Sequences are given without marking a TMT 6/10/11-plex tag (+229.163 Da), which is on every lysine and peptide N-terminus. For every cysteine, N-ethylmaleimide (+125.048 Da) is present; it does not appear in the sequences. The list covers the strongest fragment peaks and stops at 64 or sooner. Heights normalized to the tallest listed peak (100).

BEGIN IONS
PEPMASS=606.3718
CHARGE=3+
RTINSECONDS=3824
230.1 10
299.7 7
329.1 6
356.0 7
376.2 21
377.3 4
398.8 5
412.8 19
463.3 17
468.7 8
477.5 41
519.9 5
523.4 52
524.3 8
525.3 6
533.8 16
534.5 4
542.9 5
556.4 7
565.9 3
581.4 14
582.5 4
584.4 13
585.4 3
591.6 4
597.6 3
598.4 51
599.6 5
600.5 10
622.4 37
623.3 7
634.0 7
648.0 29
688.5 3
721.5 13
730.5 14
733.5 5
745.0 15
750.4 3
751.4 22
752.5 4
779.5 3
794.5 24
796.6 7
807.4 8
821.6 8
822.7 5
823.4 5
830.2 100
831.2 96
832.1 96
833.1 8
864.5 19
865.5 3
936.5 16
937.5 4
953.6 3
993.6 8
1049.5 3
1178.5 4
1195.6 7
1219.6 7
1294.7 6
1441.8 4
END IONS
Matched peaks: 299.7 = b3++, 329.1 = b1, 376.2 = y1, 377.3 = y1 M+1, 412.8 = b5++, 477.5 = b6++, 523.4 = y2, 524.3 = y2 M+1, 533.8 = b7++, 581.4 = b3-NH3, 582.5 = b3-NH3 M+1, 598.4 = b3 or b8++, 600.5 = p-H2O+++, 622.4 = y3, 623.3 = y3 M+1, 648.0 = b9++, 688.5 = y9++, 721.5 = b10++, 733.5 = y4-H2O, 745.0 = y10++, 751.4 = y4, 752.5 = y4 M+1, 864.5 = y5, 865.5 = y5 M+1, 936.5 = b6-NH3, 937.5 = b6-NH3 M+1, 953.6 = b6, 993.6 = y6, 1195.6 = b8, 1219.6 = y8, 1294.7 = b9, 1441.8 = b10
Suggested sequence: VLRPEELEVFK
Confidence: confident
Modified residues: only the fixed ones; Elemental formula: C79[13C]8H143N17[15N]2O22; Calculated mass: 1816.0864 Da; Precursor mass error: +3.9 ppm; Cleavages seen: 9 of 10; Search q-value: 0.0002; Source protein: Bifunctional methylenetetrahydrofolate dehydrogenase/cyclohydrolase, mitochondrial (Mthfd2, P18155); Protein's organism: Mus musculus; Observed mass: 1816.094 Da

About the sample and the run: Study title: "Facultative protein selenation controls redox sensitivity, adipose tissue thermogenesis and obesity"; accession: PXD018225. Organism(s): Mus musculus. The peptides come from proteins digested with trypsin. The instrument in this experiment was LTQ Orbitrap Velos; ions were fragmented by CID. Fragments were measured at unit resolution, so match them within 0.5 m/z.